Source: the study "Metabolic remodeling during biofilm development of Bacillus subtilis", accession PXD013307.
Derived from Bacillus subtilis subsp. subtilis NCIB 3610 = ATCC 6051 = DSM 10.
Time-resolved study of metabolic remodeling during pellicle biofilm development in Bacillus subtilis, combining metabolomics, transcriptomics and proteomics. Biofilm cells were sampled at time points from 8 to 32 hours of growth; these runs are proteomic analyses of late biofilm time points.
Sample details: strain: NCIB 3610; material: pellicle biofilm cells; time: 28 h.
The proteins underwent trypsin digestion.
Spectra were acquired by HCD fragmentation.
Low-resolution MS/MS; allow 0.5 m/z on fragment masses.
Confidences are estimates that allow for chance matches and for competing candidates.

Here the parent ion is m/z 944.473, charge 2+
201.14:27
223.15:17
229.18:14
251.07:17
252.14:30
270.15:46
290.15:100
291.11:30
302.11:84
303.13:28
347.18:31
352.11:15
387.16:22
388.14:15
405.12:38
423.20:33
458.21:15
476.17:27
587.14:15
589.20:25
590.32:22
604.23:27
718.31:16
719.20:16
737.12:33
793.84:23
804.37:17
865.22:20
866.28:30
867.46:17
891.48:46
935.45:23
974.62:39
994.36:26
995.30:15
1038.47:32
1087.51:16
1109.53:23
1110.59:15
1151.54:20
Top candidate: VTSYATNLM(ox)SSLQESLK - 99%
Precursor neutral mass: 1886.931 Da
Matched peaks:
y3 347.18
y4 476.17
y5 604.23
y7 804.37
y8 891.48
y9 1038.47
y10 1151.54
b2 201.14
b7 737.12
y4-H2O 458.21
y5-NH3 587.14
b3-H2O 270.15
a4 423.20
parent-H2O^2+ 935.45